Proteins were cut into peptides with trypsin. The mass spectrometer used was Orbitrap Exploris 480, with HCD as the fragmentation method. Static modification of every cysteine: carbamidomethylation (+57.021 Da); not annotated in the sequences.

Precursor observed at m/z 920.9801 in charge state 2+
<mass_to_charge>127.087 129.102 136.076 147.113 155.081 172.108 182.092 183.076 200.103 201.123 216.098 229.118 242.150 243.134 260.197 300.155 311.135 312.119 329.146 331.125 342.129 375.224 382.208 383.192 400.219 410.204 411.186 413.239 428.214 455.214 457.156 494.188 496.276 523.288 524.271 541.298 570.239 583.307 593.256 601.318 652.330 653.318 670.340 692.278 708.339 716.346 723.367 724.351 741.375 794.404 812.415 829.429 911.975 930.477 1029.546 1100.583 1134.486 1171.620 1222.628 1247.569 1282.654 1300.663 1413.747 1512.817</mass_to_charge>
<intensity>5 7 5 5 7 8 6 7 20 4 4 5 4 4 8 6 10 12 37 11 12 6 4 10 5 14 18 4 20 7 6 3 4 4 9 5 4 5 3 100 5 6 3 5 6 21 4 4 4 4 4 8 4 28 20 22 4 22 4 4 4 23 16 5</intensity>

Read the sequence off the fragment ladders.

The neutral mass is 1839.946 Da for the 2+ precursor at m/z 920.9801.

In the y series, reading runs from the C-terminus and begins at water plus a proton (19.018):
y1 147.113: +128.095 = K
y2 260.197: +113.084 = L/I
y3 375.224: +115.027 = D
y5 601.318: +226.094 = a gap that fits E + P (order open)
y6 716.346: +115.028 = D
y7 829.429: +113.083 = L/I
y8 930.477: +101.048 = T
y9 1029.546: +99.069 = V
y10 1100.583: +71.037 = A
y11 1171.620: +71.037 = A
y12 1300.663: +129.043 = E
y13 1413.747: +113.084 = L/I
y14 1512.817: +99.070 = V
Remaining mass between the last y ion and MH+: 328.14 = an unassigned stretch

The b ions, taken from the N-terminus, build up from a proton (1.007):
b2 200.103: +199.096 = a gap that fits A + Q (order open)
b3 329.146: +129.043 = E
b4 428.214: +99.068 = V
b5 541.298: +113.084 = L/I
b6 670.340: +129.042 = E
b7 741.375: +71.035 = A
b8 812.415: +71.040 = A

From these steps alone: [199.096 Da]EVLEAAVTLD[226.094 Da]DLK. Mass does not tell L from I, so L stands for either.

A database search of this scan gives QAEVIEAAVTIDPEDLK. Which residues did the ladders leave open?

199.096 = QA (calculated 199.096)
226.094 = PE (calculated 226.095)
The peptide's calculated mass is 1839.947 Da.

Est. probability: 99%
Annotation: y1-H2O = 129.102; y1 = 147.113; a2 = 172.108; b2-H2O = 182.092; b2-NH3 = 183.076; b2 = 200.103; VT internal = 201.123; EV internal = 229.118; AAV internal = 242.150; IE internal = 243.134; y2 = 260.197; AEV internal = 300.155; b3-H2O = 311.135; b3-NH3 = 312.119; b3 = 329.146; DPE internal = 342.129; y3 = 375.224; a4 = 400.219; b4-H2O = 410.204; b4-NH3 = 411.186; AEVI internal = 413.239; b4 = 428.214; IDPE internal = 455.214; DPED internal = 457.156; b5-H2O = 523.288; b5-NH3 = 524.271; b5 = 541.298; y5-H2O = 583.307; y5 = 601.318; b6-H2O = 652.330; b6-NH3 = 653.318; b6 = 670.340; y6 = 716.346; b7-H2O = 723.367; b7-NH3 = 724.351; b7 = 741.375; b8-H2O = 794.404; b8 = 812.415; y7 = 829.429; parent-H2O^2 = 911.975; y8 = 930.477; y9 = 1029.546; y10 = 1100.583; y11 = 1171.620; b12-H2O = 1222.628; y12-H2O = 1282.654; y12 = 1300.663; y13 = 1413.747; y14 = 1512.817